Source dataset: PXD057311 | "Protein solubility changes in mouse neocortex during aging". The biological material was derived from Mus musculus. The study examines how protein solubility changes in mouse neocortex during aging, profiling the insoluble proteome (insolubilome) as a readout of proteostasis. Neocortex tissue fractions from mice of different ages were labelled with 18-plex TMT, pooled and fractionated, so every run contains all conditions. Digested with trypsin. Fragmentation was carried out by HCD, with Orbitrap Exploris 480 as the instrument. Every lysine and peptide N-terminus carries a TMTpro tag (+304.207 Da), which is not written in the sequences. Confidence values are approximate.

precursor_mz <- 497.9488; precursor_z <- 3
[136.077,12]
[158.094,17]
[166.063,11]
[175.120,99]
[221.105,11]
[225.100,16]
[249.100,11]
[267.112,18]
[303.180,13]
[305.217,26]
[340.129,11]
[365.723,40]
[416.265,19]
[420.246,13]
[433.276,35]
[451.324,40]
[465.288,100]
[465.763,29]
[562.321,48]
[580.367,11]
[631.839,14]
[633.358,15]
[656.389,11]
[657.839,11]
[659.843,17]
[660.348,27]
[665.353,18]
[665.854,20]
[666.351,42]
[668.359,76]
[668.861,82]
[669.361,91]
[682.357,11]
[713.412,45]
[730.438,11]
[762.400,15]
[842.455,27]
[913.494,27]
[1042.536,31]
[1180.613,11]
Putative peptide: QEAEGTRLQR [99%]
Molecular formula: C55[13C]7H107N19[15N]2O21
Theoretical neutral mass: 1490.8126 Da
Error: +8.0 ppm
Explained intensity: 43%
Bond coverage: 7 of 9
Marked peaks:
- 175.12: y1
- 562.32: b2
- 713.41: y6-NH3
- 365.72: y6++
- 433.28: b1
- 1042.54: y9-NH3
- 465.76: y8++
- 842.46: y7-NH3
- 913.49: y8-NH3
- 305.22: cleaved tag
- 416.27: y3
- 158.09: y1-NH3
- 633.36: b3
- 762.40: b4
- 303.18: y2
- 656.39: y5-NH3
- 730.44: y6